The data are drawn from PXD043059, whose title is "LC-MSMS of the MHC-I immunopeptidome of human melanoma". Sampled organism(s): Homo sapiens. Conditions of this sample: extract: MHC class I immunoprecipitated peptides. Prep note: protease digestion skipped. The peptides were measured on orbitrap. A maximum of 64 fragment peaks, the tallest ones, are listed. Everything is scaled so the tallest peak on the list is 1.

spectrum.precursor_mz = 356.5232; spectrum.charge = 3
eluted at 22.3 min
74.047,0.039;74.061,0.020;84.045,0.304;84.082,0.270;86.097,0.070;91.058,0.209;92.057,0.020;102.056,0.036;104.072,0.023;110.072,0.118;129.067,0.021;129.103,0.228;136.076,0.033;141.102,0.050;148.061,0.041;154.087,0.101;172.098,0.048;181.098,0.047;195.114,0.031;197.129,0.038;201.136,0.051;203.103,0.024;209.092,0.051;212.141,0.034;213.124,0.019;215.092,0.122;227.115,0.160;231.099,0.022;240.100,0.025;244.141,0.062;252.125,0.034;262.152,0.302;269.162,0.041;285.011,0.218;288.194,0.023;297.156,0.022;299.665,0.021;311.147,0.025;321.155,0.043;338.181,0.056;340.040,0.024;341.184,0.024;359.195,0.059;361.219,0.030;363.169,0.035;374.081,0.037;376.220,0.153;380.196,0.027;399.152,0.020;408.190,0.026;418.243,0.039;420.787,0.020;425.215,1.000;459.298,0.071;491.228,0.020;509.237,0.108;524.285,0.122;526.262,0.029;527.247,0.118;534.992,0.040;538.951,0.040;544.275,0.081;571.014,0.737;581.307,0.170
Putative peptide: KTEQGVSRY
Estimated confidence: very strong, 99%
Other possibilities: none found
Modified residues: none | Theoretical neutral mass: 1066.5407 Da | Cleavages seen: 5 of 8 | Precursor neutral mass: 1066.548 Da
Marked peaks: 74.061 = immonium T; 84.045 = immonium E-H2O; 84.082 = immonium K-NH3; 102.056 = immonium E; 136.076 = immonium Y; 212.141 = b2-H2O; 213.124 = b2-NH3; 321.155 = y2-NH3; 338.181 = y2; 341.184 = b3-H2O; 359.195 = b3; 408.190 = y3-NH3; 425.215 = y3; 524.285 = y4; 526.262 = b5-H2O; 527.247 = b5-NH3; 544.275 = b5; 581.307 = y5